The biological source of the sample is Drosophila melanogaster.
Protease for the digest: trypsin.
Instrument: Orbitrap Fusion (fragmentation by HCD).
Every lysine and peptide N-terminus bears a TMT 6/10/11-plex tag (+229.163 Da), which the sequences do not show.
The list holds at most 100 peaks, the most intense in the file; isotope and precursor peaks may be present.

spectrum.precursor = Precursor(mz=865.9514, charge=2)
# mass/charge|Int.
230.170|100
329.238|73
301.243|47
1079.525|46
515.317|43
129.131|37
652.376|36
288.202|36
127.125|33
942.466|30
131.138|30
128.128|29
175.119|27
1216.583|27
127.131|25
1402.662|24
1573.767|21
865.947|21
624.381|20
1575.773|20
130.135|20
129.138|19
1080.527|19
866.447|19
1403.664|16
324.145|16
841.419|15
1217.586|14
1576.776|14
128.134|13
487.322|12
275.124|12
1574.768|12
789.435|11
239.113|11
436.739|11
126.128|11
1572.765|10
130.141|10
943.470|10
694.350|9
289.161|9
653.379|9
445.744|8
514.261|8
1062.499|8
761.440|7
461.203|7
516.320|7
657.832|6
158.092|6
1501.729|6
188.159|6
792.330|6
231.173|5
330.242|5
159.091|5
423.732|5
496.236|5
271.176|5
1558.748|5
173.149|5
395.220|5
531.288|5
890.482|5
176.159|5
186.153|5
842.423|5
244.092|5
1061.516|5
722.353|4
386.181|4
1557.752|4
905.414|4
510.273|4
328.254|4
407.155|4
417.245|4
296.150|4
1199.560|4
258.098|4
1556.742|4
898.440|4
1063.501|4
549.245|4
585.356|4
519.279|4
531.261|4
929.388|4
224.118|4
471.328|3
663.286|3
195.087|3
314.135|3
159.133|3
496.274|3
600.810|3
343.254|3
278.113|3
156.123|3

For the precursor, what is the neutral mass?
Neutral mass: 1729.888 Da; formula: (m/z − 1.00728) × 2.

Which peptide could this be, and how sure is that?
VWHHTFYNELR
Confidence in the match: 0.99
Other possibilities: nothing close

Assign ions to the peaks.
ion	m/z
tag ion	230.17
b_1	329.24
a_1	301.24
y_8	1079.53
b_2	515.32
reporter ion	129.13
b_3	652.38
y_2	288.20
reporter ion	127.13
y_7	942.47
reporter ion	131.14
reporter ion	128.13
y_1	175.12
y_9	1216.58
reporter ion	127.13
y_10	1402.66
parent^2	865.95
a_3	624.38
reporter ion	130.14
reporter ion	129.14
y_8 M+1	1080.53
parent^2 M+1	866.45
y_10 M+1	1403.66
int(WH)	324.15
y_6	841.42
y_9 M+1	1217.59
reporter ion	128.13
a_2	487.32
int(HH)	275.12
b_4	789.44
int(HT)	239.11
b_5-18^2	436.74
reporter ion	126.13
reporter ion	130.14
y_7 M+1	943.47
y_5	694.35
b_3 M+1	653.38
b_5^2	445.74
y_4-17	514.26
y_8-17	1062.50
a_4	761.44
int(WHH)	461.20
b_2 M+1	516.32
b_8^2	657.83
y_1-17	158.09
tag ion M+1	231.17
b_1 M+1	330.24
imm. W	159.09
y_2-17	271.18
y_4	531.29
b_5	890.48
y_6 M+1	842.42
int(NE)	244.09
y_8-18	1061.52
b_9^2	722.35
int(HTF)	386.18
b_6-18^2	510.27
int(YNE)	407.16
y_3	417.25
int(WH-28)	296.15
y_9-17	1199.56
y_8-17 M+1	1063.50
int(HTFY)	549.25
b_6^2	519.28
y_8-18^2	531.26
b_7^2	600.81
int(YN)	278.11

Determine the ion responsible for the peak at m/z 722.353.
That's b_9^2 at m/z 722.353, in other words the first 9 residues (VWHHTFYNE), charge 2+.